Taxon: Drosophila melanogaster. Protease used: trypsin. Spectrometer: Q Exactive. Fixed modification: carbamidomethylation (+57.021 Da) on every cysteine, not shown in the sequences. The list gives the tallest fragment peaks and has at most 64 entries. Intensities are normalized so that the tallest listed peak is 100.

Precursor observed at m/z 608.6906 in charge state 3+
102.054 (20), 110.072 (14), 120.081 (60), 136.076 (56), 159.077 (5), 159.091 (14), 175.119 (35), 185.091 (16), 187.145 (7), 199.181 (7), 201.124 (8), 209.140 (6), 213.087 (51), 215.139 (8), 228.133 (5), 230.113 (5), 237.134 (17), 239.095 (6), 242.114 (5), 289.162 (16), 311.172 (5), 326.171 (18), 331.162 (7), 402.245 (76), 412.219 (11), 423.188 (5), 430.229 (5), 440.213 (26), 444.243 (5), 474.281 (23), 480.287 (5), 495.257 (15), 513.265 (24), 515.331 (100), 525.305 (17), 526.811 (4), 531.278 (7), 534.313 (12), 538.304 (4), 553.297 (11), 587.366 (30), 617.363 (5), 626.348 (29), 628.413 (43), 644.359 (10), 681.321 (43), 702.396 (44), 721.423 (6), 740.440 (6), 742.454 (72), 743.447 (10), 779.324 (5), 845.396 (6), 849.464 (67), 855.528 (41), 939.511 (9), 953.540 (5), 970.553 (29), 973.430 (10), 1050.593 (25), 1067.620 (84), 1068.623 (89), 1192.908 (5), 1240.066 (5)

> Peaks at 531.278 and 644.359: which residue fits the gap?
The distance between the peaks is 113.081, which fits the residue mass of leucine or isoleucine (L/I), 113.084.

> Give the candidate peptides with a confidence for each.
#1 ITTGASLIPDLNLIINR [0.99]

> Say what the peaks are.
515.331: y4
1068.623: y9 isotope
1067.620: y9
402.245: y3
742.454: y6
213.087: internal PD
628.413: y5
855.528: y7
175.119: y1
970.553: y8
626.348: b7-H2O
440.213: internal PDLN
1050.593: y9-NH3
513.265: b6-H2O
326.171: internal IPD
525.305: y9-H2O²⁺
289.162: y2
185.091: internal PD-CO
534.313: y9²⁺
553.297: internal PDLNL
644.359: b7
201.124: internal SL
215.139: b2
331.162: internal TTGA
187.145: a2
531.278: b6
953.540: y8-NH3
228.133: internal LN
444.243: b5
159.077: internal TG
230.113: internal TGA
Probably mixed in: HVTIDDYEFDIWIR, charge 3, m/z 607.97; its peaks: b2 237.134, y3 474.281, y4 587.366, b6 681.321, y5 702.396, y6 849.464, b8 973.430